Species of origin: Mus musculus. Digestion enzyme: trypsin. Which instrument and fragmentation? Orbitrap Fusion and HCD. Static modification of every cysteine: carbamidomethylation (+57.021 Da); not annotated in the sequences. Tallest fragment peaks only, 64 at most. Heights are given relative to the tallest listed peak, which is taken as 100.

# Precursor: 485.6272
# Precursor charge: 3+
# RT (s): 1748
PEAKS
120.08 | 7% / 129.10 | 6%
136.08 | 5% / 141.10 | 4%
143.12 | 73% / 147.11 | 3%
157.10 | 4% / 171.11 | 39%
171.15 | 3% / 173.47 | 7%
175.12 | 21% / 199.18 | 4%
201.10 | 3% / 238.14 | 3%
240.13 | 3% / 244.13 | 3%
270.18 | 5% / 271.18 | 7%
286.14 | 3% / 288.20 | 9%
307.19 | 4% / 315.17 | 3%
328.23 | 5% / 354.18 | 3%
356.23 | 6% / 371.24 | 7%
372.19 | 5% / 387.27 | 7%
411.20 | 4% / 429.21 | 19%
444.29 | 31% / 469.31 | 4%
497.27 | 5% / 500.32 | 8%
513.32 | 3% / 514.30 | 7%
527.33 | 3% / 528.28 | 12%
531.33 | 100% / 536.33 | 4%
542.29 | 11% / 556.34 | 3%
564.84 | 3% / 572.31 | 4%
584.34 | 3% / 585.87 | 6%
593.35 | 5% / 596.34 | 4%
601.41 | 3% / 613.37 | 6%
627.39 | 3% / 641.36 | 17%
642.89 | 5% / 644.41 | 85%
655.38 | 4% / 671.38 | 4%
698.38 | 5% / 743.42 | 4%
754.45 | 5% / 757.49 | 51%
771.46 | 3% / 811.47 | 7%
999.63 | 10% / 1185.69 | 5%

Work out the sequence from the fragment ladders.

The 3+ precursor ion, m/z 485.6272, has neutral mass 1453.860 Da.

In the y series, reading runs from the C-terminus and begins at water plus a proton (19.018):
y1 175.12: +156.10 = R
y2 288.20: +113.08 = L/I
y3 387.27: +99.07 = V
y4 444.29: +57.02 = G
y5 531.33: +87.04 = S
y6 644.41: +113.08 = L/I
y7 757.49: +113.08 = L/I
y? 999.63: +242.14 = a gap that may be E + L/I, or K + N (this step gives no order)
y? 1185.69: +186.06 = a gap that may be W, or A + D, or E + G (this step gives no order)
The gap from the last y ion to the whole peptide (MH+) is 269.18, which corresponds to a gap that may be L/I + R (this step gives no order)

b ladder, read from the N-terminal end, beginning with a proton (1.007):
b2 171.11: +170.10 = a gap that may be A + V, or G + L/I (this step gives no order)
b3 270.18: +99.07 = V
b? 698.38: +428.20 = unidentified residues
b? 811.47: +113.09 = L/I

That gives <170.10>V<186.06><242.14>LLSGVLR; these steps do not settle the rest. L stands for leucine or isoleucine, which have the same mass.

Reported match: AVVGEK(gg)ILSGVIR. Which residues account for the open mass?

The gap of 170.10 is AV, calculated 170.106.
The gap of 186.06 is GE, calculated 186.064.
The gap of 242.14 is K(gg), calculated 242.138.
Total: 1453.862 Da calculated, 1453.860 Da from the precursor.

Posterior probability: 99%
Peak labels: y5 at 531.33, y6 at 644.41, a2 at 143.12, y7 at 757.49, b2 at 171.11, y4 at 444.29, y1 at 175.12, internal GEK(gg) at 429.21, internal VGEK(gg) at 528.28, internal GEK(gg)I at 542.29, y8 at 999.63, y2 at 288.20, y8^2+ at 500.32, b7 at 811.47, y5-NH3 at 514.30, y2-NH3 at 271.18, y3 at 387.27, internal K(gg)I at 356.23, internal VG-CO at 129.10, y10^2+ at 593.35, y10 at 1185.69, b6 at 698.38, internal EK(gg) at 372.19, y11^2+ at 642.89, b3 at 270.18, internal K(gg)I-CO at 328.23, internal GEK(gg)-H2O at 411.20, internal VG at 157.10, internal K(gg)IL at 469.31, internal VGE at 286.14, y6-NH3 at 627.39, b11^2+ at 584.34, internal SGV at 244.13, internal EK(gg)-H2O at 354.18, y5-H2O at 513.32, internal K(gg)ILS at 556.34, y9^2+ at 564.84